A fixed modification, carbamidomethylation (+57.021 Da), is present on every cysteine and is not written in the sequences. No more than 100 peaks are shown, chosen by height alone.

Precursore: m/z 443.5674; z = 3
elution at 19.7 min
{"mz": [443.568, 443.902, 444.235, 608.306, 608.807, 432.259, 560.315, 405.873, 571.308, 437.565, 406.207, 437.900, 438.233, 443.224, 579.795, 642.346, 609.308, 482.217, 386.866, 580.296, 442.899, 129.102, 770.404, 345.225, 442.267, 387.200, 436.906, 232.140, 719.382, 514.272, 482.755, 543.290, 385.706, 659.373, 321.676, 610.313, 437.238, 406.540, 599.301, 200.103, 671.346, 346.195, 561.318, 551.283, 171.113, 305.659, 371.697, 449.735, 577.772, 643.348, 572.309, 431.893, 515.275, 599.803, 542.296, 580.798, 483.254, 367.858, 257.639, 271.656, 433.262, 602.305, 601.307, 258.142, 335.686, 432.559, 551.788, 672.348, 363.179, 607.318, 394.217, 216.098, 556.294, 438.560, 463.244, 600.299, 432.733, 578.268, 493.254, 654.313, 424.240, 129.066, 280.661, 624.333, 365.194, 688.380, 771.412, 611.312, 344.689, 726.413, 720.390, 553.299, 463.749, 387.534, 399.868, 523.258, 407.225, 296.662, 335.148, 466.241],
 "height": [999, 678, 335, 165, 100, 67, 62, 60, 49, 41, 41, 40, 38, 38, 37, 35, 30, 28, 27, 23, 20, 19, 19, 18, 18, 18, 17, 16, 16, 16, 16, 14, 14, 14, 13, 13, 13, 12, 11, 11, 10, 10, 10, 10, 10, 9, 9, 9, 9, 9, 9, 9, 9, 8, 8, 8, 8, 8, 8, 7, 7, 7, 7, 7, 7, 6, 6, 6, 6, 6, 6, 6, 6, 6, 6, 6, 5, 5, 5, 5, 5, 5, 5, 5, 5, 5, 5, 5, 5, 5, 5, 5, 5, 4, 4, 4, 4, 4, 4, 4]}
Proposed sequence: LGGHTGPVKFCR [0.99]
PTMs: only the fixed ones; Elemental formula: C58H93N19O15S; Precursor error: -1.2 ppm; Cleavages seen: 9 of 11; Neutral mass: 1327.680 Da
Peak labels: 335.148 -> y2 +CR, 482.217 -> y3 +F, 305.659 -> y4^2 +K, 482.755 -> y8^2, 551.283 -> y9^2 +H, 367.858 -> y9^3, 579.795 -> y10^2 +G, 386.866 -> y10^3, 608.306 -> y11^2 +G, 405.873 -> y11^3, 171.113 -> b2 +LG, 365.194 -> b4 +GH, 466.241 -> b5 +T, 523.258 -> b6 +G, 719.382 -> b8 +PV, 424.240 -> b9^2 +K, 599.301 -> y11-H2O^2, 602.305 -> b7-H2O, 437.565 -> precursor-H2O^3, 443.568 -> precursor^3, 387.200 -> y10^3 13C, 387.534 -> y10^3 13C2, 406.207 -> y11^3 13C, 406.540 -> y11^3 13C2, 437.900 -> precursor-H2O^3 13C, 438.233 -> precursor-H2O^3 13C2, 443.902 -> precursor^3 13C, 444.235 -> precursor^3 13C2, 483.254 -> y8^2 13C, 551.788 -> y9^2 13C, 580.296 -> y10^2 13C, 580.798 -> y10^2 13C2, 599.803 -> y11-H2O^2 13C, 600.299 -> y11-H2O^2 13C2, 608.807 -> y11^2 13C, 609.308 -> y11^2 13C2, 720.390 -> b8 13C
Probably co-isolated: KEALEAQQSLGR, 3+, precursor 443.91. Ions: 232.140 -> y2, 258.142 -> b2, 345.225 -> y3, 442.267 -> b4, 560.315 -> y5, 571.308 -> b5, 642.346 -> b6, 770.404 -> b7

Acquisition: MS2 fragmentation method: HCD. Material: synthetic peptides.